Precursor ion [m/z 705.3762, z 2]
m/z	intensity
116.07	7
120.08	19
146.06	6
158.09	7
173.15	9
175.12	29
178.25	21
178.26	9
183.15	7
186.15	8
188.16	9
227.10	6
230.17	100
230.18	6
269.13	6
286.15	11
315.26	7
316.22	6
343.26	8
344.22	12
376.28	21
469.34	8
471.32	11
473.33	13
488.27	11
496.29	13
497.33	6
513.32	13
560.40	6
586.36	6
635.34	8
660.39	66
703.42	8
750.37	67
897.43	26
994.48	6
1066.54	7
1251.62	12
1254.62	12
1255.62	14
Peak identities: imm F 120.08 | y1-NH3 158.09 | y1 175.12 | cleaved tag 230.17 | y2-NH3 286.15 | a1 316.22 | b1 344.22 | b3 488.27 | y4-NH3 496.29 | y4 513.32 | b4 635.34 | y5 660.39 | b5 750.37 | b6 897.43 | b7 994.48 | y9 1066.54
Best candidate: (tmt)-NSGFDFPLQR
ID confidence: 99%
Chemical formula: C61[13C]4H97N16[15N]O18 | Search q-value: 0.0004 | Residues whose order the peaks leave open: S2-G3, L8-Q9

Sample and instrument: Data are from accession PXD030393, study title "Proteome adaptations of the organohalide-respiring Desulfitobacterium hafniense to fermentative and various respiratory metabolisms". The sample was sourced from Desulfitobacterium hafniense DCB-2. Sample details: strain: DCB-2; material: cells; extract: OFF-Gel peptide fraction; fraction: 07. Proteins were proteolysed with trypsin. How were the spectra acquired? On Orbitrap Fusion Lumos, using HCD.